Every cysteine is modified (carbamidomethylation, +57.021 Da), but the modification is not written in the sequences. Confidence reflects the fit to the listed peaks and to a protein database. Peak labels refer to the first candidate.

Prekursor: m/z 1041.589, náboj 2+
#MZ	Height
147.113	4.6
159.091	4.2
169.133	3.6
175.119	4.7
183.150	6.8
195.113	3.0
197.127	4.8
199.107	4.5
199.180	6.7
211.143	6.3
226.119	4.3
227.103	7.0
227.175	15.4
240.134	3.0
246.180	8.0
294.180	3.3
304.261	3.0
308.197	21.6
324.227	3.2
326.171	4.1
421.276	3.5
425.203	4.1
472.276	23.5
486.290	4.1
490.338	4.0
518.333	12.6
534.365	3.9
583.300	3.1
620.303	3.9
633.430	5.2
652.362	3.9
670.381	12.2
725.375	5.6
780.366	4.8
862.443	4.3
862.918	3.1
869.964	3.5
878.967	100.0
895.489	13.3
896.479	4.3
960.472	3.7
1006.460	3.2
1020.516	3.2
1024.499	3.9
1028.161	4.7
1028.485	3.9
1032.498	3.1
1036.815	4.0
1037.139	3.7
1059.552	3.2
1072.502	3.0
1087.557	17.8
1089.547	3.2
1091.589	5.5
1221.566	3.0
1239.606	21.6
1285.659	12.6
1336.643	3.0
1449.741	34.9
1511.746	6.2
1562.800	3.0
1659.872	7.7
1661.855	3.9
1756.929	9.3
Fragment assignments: y1 +K 147.113 | y2 +V 246.180 | y4 +PE 472.276 | y6 +PT 670.381 | y9 +PGA 895.489 | y12 +PSC 1239.606 | y12(2+) 620.303 | y14 +PL 1449.741 | y14(2+) 725.375 | y16 +PL 1659.872 | y17 +P 1756.929 | y17(2+) 878.967 | b2 +LL 227.175 | b6 633.430 | y6-18 652.362 | y17-18(2+) 869.964 | a2 199.180 | internal VP-28 169.133 | internal PL-28 183.150 | internal PP 195.113 | internal VP 197.127 | internal PT 199.107 | internal PL 211.143 | internal PGA 226.119 | internal PE 227.103 | internal VPP 294.180 | internal PPL 308.197 | internal LPL 324.227 | internal PEV 326.171 | internal PTPE 425.203 | internal PPLPL 518.333
Proposed sequence: LLVPPLPLPSCPGAPTPEVK (confident, 99%)
Molecular formula: C97H160N22O26S; Monoisotopic mass: 2081.1595 Da; Bond coverage: 10 of 19; Organism: Toxoplasma gondii; Precursor neutral mass: 2081.163 Da; Order taken from the database: P5-L6, P7-L8, P9-C11, P12-A14, P15-T16, P17-E18

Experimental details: Species of origin: Toxoplasma gondii GT1. Protease used: trypsin. Spectra were acquired on Q Exactive.